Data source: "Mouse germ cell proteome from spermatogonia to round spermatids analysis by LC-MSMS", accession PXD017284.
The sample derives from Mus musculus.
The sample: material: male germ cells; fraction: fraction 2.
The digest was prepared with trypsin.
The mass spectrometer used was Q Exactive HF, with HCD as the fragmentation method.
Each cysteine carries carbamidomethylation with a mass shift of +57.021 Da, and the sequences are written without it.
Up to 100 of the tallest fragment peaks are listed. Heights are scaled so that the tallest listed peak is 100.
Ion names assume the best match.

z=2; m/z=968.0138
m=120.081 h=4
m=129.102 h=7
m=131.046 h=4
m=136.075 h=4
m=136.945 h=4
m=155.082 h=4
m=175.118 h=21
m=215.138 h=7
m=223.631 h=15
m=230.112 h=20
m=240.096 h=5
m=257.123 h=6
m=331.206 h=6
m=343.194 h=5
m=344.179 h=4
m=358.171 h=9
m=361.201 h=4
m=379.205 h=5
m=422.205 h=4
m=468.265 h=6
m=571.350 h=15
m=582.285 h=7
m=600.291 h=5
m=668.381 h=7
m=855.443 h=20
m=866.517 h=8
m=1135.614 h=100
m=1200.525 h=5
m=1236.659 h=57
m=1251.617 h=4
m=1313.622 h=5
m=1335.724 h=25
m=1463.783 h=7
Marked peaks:
| m/z | ion |
|---|---|
| 155.082 | int. PG |
| 175.118 | y1 |
| 215.138 | a2 |
| 230.112 | int. TQ |
| 257.123 | int. QQ |
| 331.206 | y3 |
| 343.194 | int. LTQ |
| 344.179 | b3 |
| 358.171 | int. TQQ |
| 468.265 | y4 |
| 582.285 | b5-H2O |
| 600.291 | b5 |
| 668.381 | y6 |
| 866.517 | y8 |
| 1135.614 | y11 |
| 1236.659 | y12 |
| 1335.724 | y13 |
| 1463.783 | y14 |
Best candidate: ELTQQVTPGDVVSIHGVR
How sure: 99%
Molecular formula: C83H139N25O28 | Calculated mass: 1934.0221 Da | Explained intensity: 74% | Cleavages seen: 10 of 17 | Protein: Bromodomain-containing protein 7 (Brd7, O88665) | Position in protein: 595-612 | Taxon: Mus musculus | Measured neutral mass: 1934.013 Da | Order not shown by the fragments: E1-T3, P8-D10, S13-I14, G16-V17